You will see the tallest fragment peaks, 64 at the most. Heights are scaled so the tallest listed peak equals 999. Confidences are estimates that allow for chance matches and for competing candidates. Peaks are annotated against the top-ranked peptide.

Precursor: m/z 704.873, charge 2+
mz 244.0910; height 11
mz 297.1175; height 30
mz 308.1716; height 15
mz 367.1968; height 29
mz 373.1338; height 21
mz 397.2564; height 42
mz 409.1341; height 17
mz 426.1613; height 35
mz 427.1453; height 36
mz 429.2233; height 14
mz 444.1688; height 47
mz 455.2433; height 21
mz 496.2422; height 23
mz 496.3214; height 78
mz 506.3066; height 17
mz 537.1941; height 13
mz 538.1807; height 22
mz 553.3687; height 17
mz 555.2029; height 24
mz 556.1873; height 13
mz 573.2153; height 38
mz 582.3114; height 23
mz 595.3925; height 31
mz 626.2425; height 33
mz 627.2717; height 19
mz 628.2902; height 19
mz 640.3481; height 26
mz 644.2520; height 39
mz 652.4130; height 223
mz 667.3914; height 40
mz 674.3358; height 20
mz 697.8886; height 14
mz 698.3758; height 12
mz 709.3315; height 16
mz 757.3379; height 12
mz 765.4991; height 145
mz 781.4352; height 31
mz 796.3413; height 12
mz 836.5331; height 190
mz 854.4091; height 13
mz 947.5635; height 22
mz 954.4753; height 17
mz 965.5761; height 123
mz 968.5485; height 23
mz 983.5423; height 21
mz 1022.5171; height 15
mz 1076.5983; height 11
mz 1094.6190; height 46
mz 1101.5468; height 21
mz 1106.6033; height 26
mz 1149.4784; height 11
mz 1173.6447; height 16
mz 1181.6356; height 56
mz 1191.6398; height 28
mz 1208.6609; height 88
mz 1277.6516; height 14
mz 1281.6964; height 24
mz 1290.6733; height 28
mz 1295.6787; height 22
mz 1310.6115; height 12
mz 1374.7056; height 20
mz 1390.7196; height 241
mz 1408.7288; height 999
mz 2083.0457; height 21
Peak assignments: 397.2564 y(3) +LHK, 496.3214 y(4) +V, 595.3925 y(5) +V, 652.4130 y(6) +G, 765.4991 y(7) +L, 836.5331 y(8) +A, 965.5761 y(9) +E, 1094.6190 y(10) +E, 1208.6609 y(11) +N, 640.3481 y(12)++ +A, 444.1688 b(4), 573.2153 b(5) +E, 644.2520 b(6) +A, 757.3379 b(7) +L, 947.5635 y(9)-H2O, 1076.5983 y(10)-H2O, 1191.6398 y(11)-NH3, 297.1175 b(3)-H2O, 426.1613 b(4)-H2O, 427.1453 b(4)-NH3, 555.2029 b(5)-H2O, 556.1873 b(5)-NH3, 626.2425 b(6)-H2O, 796.3413 b(8)-H2O, 244.0910 NE internal, 373.1338 NEE internal
Possible sequences:
  EANEEALGVVLHK	almost certain
Modified residues: none
Calculated mass: 1407.7358 Da
Matched intensity: 41%
Bond coverage: 10 of 12
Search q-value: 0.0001
Species: Mus musculus
Precursor neutral mass: 1407.731 Da
Termini: one end was not made by the enzyme
Residues whose order the peaks leave open: L11-K13

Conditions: The sample was prepared from Mus musculus. Experimental condition: treatment: proximity-dependent biotinylation of Lima1 interactors; extract: anti-biotin antibody enrichment of biotinylated peptides. Digest: trypsin. Mass spectrometer: timsTOF Pro. The peak lists were processed by MaxQuant, which moves fragments of known charge to their 1+ m/z.